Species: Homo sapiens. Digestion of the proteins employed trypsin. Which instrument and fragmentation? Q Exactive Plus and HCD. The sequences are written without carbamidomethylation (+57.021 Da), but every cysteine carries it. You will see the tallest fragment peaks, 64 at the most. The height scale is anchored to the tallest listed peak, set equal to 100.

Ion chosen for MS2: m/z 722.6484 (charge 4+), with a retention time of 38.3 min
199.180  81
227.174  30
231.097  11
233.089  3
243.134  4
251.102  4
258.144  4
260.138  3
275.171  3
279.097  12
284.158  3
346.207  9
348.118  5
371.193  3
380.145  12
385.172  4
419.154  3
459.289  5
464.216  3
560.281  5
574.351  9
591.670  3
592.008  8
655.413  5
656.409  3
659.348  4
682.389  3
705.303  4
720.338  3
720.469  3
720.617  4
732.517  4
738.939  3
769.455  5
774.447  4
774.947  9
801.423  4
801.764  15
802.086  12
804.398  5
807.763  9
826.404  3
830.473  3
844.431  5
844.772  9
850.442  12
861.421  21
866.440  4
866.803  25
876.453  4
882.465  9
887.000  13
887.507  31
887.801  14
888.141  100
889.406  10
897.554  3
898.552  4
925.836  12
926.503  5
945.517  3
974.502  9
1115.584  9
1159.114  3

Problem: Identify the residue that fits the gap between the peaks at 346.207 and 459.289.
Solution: That is a gap of 113.082, so it matches leucine or isoleucine (L/I) (residue mass 113.084).

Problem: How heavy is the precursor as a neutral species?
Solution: The expression (m/z − 1.00728) × 4 evaluates to 2886.564 Da.

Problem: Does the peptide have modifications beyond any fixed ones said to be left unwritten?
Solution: Yes. To report: oxidation on M6.

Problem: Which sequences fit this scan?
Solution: LILEQM[Oxidation]QKDPQALSEHLKNPVIAQK
Posterior probability: 99%
Other candidates: none

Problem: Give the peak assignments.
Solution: 199.180 -> a2+ | 227.174 -> b2+ | 258.144 -> y2-NH3+ | 275.171 -> y2+ | 346.207 -> y3+ | 371.193 -> int LEQ | 459.289 -> y4+ | 574.351 -> y10++ | 591.670 -> y16+++ | 655.413 -> y6+ | 682.389 -> y12++ | 738.939 -> y13++ | 769.455 -> y7+ | 774.447 -> y14++ | 887.000 -> y16++ | 887.801 -> y23+++ | 897.554 -> y8+ | 1115.584 -> b9+

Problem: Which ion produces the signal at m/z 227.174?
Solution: At m/z 227.174 the ion is b2+, which denotes the first 2 residues (LI), charge 1+.

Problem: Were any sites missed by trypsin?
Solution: It contains 2, located after K8 and K18.

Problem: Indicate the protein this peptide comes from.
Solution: Stress-induced-phosphoprotein 1 (STIP1, P31948), residues 506 to 530.